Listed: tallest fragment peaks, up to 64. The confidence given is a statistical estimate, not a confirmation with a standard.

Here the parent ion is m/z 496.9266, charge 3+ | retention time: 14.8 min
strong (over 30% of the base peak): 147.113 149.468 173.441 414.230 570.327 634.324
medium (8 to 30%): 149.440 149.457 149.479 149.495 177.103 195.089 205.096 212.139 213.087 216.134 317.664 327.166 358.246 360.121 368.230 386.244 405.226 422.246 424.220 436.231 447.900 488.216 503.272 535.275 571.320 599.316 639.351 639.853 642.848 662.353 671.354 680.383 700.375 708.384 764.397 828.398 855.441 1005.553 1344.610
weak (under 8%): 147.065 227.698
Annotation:
y1: 147.11
y3: 422.25
y5: 634.32
y5²⁺: 317.66
y7: 828.40
y9²⁺: 535.28
y10²⁺: 599.32
y11²⁺: 642.85
y12²⁺: 671.35
y12³⁺: 447.90
b2: 205.10
b8: 855.44
y3-CH4SO: 358.25
y5-CH4SO: 570.33
y12-CH4SO²⁺: 639.35
y12-H2O²⁺: 662.35
b7-H2O: 700.38
a2: 177.10
PDM[+15.9949] internal: 360.12
LQGH internal: 436.23
PDM[+15.9949]K internal: 488.22
Sequence: FGSKLQGHPDM[+15.9949]KK (secure)
Modified residues: oxidation on M11
Molecular formula: C65H105N19O19S
Calculated mass: 1487.7555 Da
Mass error: +1.7 ppm
Intensity explained: 48%
Backbone bonds with an ion: 8 of 12
From protein: Transketolase, N-terminal (Sedoheptulose-7-phosphate:D-glyceraldehyde-3-phosphate glycolaldehydetransferase) (tkt1, Q185J6)
Location: 92-104
Residues the ladder does not order: L5-Q6, G7-H8, P9-D10, M11-K12

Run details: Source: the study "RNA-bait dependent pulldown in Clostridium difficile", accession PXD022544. Taxonomy: Clostridioides difficile 630. Protein cleavage by trypsin. The instrument in this experiment was Orbitrap Fusion; ions were fragmented by HCD.